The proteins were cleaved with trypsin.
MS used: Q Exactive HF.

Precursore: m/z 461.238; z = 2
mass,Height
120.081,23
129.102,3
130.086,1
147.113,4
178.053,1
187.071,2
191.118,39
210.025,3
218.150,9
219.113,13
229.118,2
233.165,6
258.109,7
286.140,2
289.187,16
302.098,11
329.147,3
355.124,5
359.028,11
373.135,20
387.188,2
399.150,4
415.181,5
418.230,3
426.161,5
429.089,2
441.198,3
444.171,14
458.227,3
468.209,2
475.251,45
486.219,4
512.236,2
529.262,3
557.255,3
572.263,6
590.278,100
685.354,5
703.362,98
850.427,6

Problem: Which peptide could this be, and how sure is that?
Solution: AFIDGEAAK - 0.99

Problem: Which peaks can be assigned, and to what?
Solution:
m/z 590.278: y6+
m/z 703.362: y7+
m/z 475.251: y5+
m/z 191.118: a2+
m/z 120.081: immonium F
m/z 373.135: int. DGEA
m/z 289.187: y3+
m/z 219.113: b2+
m/z 302.098: int. DGE
m/z 218.150: y2+
m/z 258.109: int. GEA
m/z 572.263: y6-H2O+
m/z 850.427: y8+
m/z 415.181: int. IDGE
m/z 685.354: y7-H2O+
m/z 147.113: y1+
m/z 458.227: y5-NH3+
m/z 329.147: int. GEAA
m/z 418.230: y4+
m/z 129.102: y1-H2O+
m/z 286.140: int. IDG
m/z 229.118: int. ID
m/z 187.071: int. GE
m/z 130.086: y1-NH3+